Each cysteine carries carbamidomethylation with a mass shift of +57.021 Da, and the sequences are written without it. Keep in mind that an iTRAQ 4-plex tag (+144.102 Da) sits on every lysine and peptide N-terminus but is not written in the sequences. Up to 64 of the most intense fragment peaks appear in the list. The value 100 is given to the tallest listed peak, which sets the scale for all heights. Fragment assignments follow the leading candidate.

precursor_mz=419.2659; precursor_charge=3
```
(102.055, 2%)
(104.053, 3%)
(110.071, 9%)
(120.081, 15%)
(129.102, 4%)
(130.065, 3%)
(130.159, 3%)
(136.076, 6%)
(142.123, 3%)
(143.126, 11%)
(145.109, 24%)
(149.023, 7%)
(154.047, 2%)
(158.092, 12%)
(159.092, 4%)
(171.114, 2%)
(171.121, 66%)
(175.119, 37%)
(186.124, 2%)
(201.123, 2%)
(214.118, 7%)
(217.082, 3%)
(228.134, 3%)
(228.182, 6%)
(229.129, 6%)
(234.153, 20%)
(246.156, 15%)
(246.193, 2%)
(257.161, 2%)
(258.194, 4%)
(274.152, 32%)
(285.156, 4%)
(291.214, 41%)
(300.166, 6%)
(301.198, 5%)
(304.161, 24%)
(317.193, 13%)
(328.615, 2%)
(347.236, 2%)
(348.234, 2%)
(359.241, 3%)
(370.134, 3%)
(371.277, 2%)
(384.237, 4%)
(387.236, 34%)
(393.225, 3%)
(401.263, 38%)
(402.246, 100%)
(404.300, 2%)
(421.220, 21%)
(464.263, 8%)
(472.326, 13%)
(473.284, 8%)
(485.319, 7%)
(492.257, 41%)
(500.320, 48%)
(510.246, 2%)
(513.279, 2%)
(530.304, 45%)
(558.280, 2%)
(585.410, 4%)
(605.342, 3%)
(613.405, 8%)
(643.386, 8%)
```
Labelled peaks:
m/z 102.055: imm. E
m/z 145.109: intact tag
m/z 158.092: y1-NH3
m/z 175.119: y1
m/z 214.118: internal-GGV
m/z 228.134: internal-IGG
m/z 229.129: y2-NH3
m/z 246.156: y2
m/z 274.152: b1
m/z 285.156: internal-GGVA
m/z 300.166: y3-NH3
m/z 317.193: y3
m/z 359.241: a2
m/z 387.236: b2
m/z 472.326: a3
m/z 473.284: y5
m/z 500.320: b3
m/z 513.279: y6-NH3
m/z 530.304: y6
m/z 585.410: a4
m/z 613.405: b4
m/z 643.386: y7
Possible identities:
- ELLIIGGVAAR (firm)
Calculated monoisotopic mass: 1254.7782 Da
Bonds covered: 9 of 10
From protein: ATP-dependent RNA helicase DDX1 (Ddx1, Q91VR5)
Neutral mass: 1254.776 Da
Order not shown by the fragments: G7-V8

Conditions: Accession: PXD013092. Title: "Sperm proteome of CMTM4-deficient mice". The material is from Mus musculus. Recorded for this sample: material: sperm; itraq mix: Cmtm4 knockout and wild type. The protease used was trypsin. MS/MS acquired on Q Exactive.